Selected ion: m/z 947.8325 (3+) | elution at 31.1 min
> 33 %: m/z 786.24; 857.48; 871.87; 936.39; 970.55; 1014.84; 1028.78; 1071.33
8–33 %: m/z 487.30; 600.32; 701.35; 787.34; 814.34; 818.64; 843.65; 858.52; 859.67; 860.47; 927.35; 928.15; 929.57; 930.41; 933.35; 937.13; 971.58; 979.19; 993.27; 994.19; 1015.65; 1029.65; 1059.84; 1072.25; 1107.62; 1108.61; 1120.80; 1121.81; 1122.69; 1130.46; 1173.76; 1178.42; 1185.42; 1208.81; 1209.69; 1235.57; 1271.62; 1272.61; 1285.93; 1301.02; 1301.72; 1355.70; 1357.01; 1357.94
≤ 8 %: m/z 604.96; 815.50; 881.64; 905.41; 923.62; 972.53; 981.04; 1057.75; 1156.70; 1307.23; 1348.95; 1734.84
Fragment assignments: 487.30 [y4], 600.32 [y5 +I], 857.48 [y7 +AW], 1107.62 [y9 +HL], 604.96 [y10++ +T], 1355.70 [y11 +F], 843.65 [y14++ +DSQ], 1014.84 [y18++], 1071.33 [y19++ +L], 1120.80 [y20++ +V], 1185.42 [y21++ +E], 1301.02 [y23++ +GC[+71.0371]], 1357.01 [y24++ +L], 905.41 [y24+++], 701.35 [b6], 814.34 [b7 +L], 1057.75 [b10 +GVS], 1156.70 [b11 +V], 1271.62 [b12 +D], 1734.84 [b16], 993.27 [b18++ +HL], 1028.78 [b19++ +A], 1178.42 [b21++ +WI], 1235.57 [b22++ +N], 1285.93 [b23++ +T], 786.24 [y13++ or y6], 936.39 [y16++ or b17++], 970.55 [y8 or b9], 815.50 [b7 M+1], 858.52 [y7 M+1], 1108.61 [y9 M+1], 1272.61 [b12 M+1]
ID: KLGC[+71.0371]EVLGVSVDSQFTHLAWINTPR
Match confidence: 70%

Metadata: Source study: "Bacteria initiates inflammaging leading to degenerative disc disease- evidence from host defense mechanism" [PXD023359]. Species sampled: Homo sapiens. Digestion of the proteins employed trypsin. Spectra were acquired by CID fragmentation; the instrument was LTQ Orbitrap Velos. The fragment scans are low resolution (about ±0.5 m/z).